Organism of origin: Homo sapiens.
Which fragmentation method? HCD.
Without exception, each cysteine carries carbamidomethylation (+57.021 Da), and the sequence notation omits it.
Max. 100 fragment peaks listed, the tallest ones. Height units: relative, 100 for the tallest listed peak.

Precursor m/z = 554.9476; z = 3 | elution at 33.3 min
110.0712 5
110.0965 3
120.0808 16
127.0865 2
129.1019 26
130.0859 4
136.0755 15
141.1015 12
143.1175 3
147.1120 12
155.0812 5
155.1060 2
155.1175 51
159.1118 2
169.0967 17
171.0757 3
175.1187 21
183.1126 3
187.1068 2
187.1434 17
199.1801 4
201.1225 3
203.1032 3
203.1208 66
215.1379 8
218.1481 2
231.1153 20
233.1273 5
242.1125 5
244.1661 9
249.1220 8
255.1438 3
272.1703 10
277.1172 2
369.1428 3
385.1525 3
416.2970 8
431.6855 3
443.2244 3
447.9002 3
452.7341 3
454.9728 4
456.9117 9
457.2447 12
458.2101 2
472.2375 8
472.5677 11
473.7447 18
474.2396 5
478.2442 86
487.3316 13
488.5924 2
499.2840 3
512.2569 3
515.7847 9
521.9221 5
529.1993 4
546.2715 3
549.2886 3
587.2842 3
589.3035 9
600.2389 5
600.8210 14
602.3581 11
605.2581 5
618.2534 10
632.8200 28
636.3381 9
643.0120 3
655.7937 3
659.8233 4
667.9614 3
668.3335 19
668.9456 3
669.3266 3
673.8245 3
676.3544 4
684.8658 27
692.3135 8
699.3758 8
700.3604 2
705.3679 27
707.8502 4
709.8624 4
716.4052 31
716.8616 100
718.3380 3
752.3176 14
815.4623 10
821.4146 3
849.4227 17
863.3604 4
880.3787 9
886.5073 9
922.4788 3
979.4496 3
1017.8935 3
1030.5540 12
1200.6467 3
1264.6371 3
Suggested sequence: VMPASM[Oxidation]GSAVNDALKR
Estimated probability: 0.99
Modifications: oxidation on M6; Molecular formula: C68H119N21O23S2; Theoretical neutral mass: 1661.8229 Da; Intensity explained: 51%; Bonds covered: 13 of 15; Source protein: Homeobox protein Meis2 (MEIS2, O14770); Measured neutral mass: 1661.821 Da
Explained peaks: y1 at 175.12; a2 at 203.12; b2 at 231.12; y3 at 416.30; y14^3 at 478.24; y4 at 487.33; y10^2 at 515.78; y15^3 at 521.92; y11^2 at 589.30; y12-64^2 at 600.82; y5 at 602.36; y12^2 at 632.82; y13-64^2 at 636.34; y13-17^2 at 659.82; y13^2 at 668.33; y14-64^2 at 684.87; y6-17 at 699.38; y14-18^2 at 707.85; y6 at 716.41; y14^2 at 716.86; y7 at 815.46; y8 at 886.51; y10 at 1030.55; y12 at 1264.64